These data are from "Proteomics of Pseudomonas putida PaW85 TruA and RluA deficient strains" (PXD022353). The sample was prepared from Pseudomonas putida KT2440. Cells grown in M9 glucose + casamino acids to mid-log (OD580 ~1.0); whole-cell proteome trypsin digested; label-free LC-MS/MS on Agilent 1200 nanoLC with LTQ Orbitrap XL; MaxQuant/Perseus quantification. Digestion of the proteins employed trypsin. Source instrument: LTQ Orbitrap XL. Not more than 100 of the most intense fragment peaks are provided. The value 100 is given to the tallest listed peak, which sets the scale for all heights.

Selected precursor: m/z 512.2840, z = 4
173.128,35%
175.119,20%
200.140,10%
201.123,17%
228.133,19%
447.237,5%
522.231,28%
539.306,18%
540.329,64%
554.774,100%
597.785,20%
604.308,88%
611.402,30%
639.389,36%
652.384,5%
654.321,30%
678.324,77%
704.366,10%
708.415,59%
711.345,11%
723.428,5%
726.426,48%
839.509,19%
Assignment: VRGGLGVSIVSTNKGVMTDR (confidence 90%)
Modifications: none
Formula: C85H152N28O28S
Monoisotopic mass: 2045.1052 Da
Precursor error: +0.8 ppm
Backbone bonds with an ion: 8 of 19
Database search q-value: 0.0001
Measured neutral mass: 2045.107 Da
Order taken from the database: V1-G6, S11-K14, G15-V16, M17-D19
Fragment matches: 173.128 (int. SI-CO), 175.119 (y1), 201.123 (int. SI), 228.133 (int. GGL), 522.231 (y4), 540.329 (b6), 554.774 (y10++), 604.308 (y11++), 611.402 (a7), 639.389 (b7), 678.324 (y6), 704.366 (y13++), 708.415 (b8-H2O), 726.426 (b8), 839.509 (b9)